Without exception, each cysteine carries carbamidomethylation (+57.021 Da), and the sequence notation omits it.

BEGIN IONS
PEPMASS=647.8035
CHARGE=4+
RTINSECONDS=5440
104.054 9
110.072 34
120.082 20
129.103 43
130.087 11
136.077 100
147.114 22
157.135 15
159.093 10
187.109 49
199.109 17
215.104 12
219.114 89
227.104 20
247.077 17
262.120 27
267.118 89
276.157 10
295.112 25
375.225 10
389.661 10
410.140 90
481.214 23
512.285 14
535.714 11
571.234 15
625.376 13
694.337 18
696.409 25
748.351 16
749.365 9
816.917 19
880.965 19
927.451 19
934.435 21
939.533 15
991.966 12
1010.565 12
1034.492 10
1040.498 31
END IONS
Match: YMDVPEN[Deamidated]NQHGYEAGSVALHVEK (confidence 0.40) or YMDVPENN[Deamidated]QHGYEAGSVALHVEK (confidence 0.35) or YMDVPENNQ[Deamidated]HGYEAGSVALHVEK (confidence 0.25)
Too few site-determining ions to place the modification firmly.
From protein: Dipeptidyl peptidase 9 (DPP9, Q86TI2); Neutral mass: 2587.185 Da
Assignments (top candidate):
136.077 → imm. Y
410.140 → b3
267.118 → a2
187.109 → internal SV
129.103 → y1-H2O
110.072 → imm. H
1040.498 → y19(2+)
295.112 → b2
696.409 → y6
147.114 → y1
227.104 → internal PE
927.451 → y17(2+)
199.109 → internal PE-CO
247.077 → internal MD
939.533 → y9
512.285 → y4
625.376 → y5
991.966 → y18(2+)
215.104 → internal DV
1010.565 → y10
130.087 → y1-NH3
276.157 → y2
375.225 → y3
104.054 → imm. M

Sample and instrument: The sample derives from Homo sapiens. Proteolysis was carried out with trypsin. Fragmentation: HCD.